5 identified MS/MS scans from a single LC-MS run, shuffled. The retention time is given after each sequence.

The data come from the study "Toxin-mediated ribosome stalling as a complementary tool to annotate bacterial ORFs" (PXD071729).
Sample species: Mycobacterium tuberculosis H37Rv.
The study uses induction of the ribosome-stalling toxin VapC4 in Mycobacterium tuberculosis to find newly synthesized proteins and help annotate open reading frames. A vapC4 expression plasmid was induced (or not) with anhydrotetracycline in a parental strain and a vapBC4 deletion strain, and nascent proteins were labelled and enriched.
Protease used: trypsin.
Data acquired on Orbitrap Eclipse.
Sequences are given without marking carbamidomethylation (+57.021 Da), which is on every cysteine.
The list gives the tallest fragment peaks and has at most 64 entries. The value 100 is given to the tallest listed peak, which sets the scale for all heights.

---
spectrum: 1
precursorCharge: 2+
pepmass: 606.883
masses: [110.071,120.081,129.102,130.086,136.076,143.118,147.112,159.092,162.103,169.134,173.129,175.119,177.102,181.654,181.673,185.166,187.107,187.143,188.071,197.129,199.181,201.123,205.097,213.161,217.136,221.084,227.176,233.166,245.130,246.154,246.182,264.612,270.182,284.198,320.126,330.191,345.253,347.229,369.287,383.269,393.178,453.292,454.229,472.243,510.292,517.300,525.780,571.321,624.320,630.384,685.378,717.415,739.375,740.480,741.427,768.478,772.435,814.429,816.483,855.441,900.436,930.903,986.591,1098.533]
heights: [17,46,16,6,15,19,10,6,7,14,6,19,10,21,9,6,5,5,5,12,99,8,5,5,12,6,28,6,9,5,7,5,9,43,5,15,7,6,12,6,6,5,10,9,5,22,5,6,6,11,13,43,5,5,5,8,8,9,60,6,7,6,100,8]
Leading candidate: LIGIVSIGDVVK
Chance of being right: 0.99
Identified fragments: y1 at 147.112, y2 at 246.182, y3 at 345.253, y5 at 517.300, y6 at 630.384, y7 at 717.415, y8 at 816.483, y10 at 986.591, b2 at 227.176, b3 at 284.198, y1-H2O at 129.102, y1-NH3 at 130.086, a2 at 199.181, internal SI-CO at 173.129, internal IV-CO at 185.166, internal VS at 187.107, internal SI at 201.123, internal IV at 213.161, internal GIV at 270.182, internal IGIV at 383.269
tR = 103.8 min

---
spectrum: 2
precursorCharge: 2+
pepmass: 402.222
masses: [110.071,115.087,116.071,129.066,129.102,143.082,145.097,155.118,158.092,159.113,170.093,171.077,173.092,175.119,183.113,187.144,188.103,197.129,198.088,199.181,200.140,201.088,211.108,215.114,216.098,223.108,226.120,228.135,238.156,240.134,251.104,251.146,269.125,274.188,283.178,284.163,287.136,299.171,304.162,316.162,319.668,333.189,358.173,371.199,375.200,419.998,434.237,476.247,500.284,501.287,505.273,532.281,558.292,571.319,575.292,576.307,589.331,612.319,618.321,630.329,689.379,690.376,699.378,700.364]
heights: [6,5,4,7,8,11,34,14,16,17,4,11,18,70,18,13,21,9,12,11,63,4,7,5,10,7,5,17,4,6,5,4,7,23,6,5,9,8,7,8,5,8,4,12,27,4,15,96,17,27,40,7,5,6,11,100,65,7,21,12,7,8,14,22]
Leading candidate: NLAATTGR
Chance of being right: 0.99
Identified fragments: y1 at 175.119, y3 at 333.189, y4 at 434.237, y5 at 505.273, y6 at 576.307, b2 at 228.135, b3 at 299.171, y1-NH3 at 158.092, y2-NH3 at 215.114, y3-NH3 at 316.162, b2-NH3 at 211.108, a2 at 200.140
tR = 25.1 min

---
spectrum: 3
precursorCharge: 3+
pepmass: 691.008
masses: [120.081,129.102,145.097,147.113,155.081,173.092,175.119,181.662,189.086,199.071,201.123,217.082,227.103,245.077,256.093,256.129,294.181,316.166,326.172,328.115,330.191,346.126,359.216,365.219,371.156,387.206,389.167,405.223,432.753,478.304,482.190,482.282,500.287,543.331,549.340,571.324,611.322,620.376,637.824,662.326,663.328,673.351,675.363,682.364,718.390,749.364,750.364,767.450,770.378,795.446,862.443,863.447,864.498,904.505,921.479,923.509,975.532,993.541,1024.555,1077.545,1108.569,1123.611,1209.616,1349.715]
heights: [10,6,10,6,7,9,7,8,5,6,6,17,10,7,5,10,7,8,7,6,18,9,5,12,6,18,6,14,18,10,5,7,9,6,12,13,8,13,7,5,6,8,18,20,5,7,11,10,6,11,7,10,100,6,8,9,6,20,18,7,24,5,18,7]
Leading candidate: ADSEFTAPEVTQLAEGLHR
Chance of being right: 0.99
Identified fragments: y1 at 175.119, y4 at 482.282, y5 at 611.322, y6 at 682.364, y7 at 795.446, y8 at 923.509, y9 at 1024.555, y10 at 1123.611, y12 at 1349.715, y12 2+ at 675.363, b3-H2O at 256.093, immonium F at 120.081
tR = 99.1 min

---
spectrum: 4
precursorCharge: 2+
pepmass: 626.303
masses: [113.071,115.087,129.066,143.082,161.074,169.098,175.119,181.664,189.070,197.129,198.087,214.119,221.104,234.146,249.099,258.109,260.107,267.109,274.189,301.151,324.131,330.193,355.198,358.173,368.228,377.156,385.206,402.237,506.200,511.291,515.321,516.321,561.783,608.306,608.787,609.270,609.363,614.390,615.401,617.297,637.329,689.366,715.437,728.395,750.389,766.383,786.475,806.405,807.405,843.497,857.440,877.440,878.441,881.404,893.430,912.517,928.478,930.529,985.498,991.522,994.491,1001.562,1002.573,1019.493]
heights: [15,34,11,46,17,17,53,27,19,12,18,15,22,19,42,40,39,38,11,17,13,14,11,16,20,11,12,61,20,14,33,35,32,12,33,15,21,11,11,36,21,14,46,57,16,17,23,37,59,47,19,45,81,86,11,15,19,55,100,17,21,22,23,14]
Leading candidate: EHGAEPDLLDR
Chance of being right: 0.99
Identified fragments: y1 at 175.119, y4 at 516.321, y6 at 728.395, y7 at 857.440, y8 at 928.478, y9 at 985.498, y10 2+ at 561.783, b2 at 267.109, b3 at 324.131, b2-H2O at 249.099, b4-H2O at 377.156, b5-H2O at 506.200, p-H2O 2+ at 617.297, internal GAE at 258.109
tR = 50.4 min

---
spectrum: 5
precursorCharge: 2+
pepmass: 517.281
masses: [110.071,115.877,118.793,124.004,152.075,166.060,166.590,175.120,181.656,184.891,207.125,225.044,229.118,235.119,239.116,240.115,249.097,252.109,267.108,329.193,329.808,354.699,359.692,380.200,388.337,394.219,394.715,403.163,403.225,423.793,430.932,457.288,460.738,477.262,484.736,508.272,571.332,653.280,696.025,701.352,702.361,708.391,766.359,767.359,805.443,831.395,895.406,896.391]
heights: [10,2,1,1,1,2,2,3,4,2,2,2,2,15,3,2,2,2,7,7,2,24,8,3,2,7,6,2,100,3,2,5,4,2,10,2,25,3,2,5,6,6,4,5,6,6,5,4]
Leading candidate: LDPHNKPGR
Chance of being right: 0.99
Identified fragments: y1 at 175.120, y3 at 329.193, y4 at 457.288, y5 at 571.332, y6 at 708.391, y6 2+ at 354.699, y7 at 805.443, y7 2+ at 403.225, y8 2+ at 460.738, b2 at 229.118, y7-NH3 2+ at 394.715, p-H2O 2+ at 508.272, internal PH-CO at 207.125, internal PH at 235.119, internal HN at 252.109, immonium H at 110.071
tR = 16.9 min